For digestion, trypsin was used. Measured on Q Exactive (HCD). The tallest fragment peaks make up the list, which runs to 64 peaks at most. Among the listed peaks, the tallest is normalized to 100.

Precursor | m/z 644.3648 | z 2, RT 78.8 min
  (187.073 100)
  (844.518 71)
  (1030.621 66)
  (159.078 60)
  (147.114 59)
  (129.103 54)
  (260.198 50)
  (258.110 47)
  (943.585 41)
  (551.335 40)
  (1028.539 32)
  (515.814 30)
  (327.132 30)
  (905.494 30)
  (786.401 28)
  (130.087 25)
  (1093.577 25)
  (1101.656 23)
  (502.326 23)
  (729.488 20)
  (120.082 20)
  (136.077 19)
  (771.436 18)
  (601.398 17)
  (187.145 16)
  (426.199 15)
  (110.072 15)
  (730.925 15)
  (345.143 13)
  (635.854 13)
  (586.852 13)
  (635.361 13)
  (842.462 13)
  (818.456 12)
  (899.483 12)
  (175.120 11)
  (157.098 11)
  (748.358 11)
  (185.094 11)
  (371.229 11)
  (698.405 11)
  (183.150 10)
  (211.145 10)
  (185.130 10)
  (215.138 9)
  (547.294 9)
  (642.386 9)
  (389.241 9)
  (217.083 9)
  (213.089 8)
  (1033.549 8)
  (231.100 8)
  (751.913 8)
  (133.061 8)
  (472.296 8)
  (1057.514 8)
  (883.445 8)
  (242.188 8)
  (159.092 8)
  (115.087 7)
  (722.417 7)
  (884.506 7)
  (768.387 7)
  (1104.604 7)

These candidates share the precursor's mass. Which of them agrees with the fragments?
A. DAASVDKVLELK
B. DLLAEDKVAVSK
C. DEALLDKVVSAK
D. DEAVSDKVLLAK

Choose A, DAASVDKVLELK. Count the b and y ions that match: 20 for A, 2 for B, 2 for C and 2 for D.

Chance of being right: 0.99
Peak identities: {"147.114": "y1", "260.198": "y2", "389.241": "y3", "502.326": "y4", "601.398": "y5", "729.488": "y6", "844.518": "y7", "943.585": "y8", "472.296": "y8++", "1030.621": "y9", "515.814": "y9++", "1101.656": "y10", "551.335": "y10++", "586.852": "y11++", "187.073": "b2", "258.110": "b3", "345.143": "b4", "786.401": "b8", "899.483": "b9", "1028.539": "b10", "129.103": "y1-H2O", "130.087": "y1-NH3", "242.188": "y2-H2O", "371.229": "y3-H2O", "327.132": "b4-H2O", "426.199": "b5-H2O", "768.387": "b8-H2O", "159.078": "a2", "635.361": "p-H2O++", "635.854": "p-NH3++"}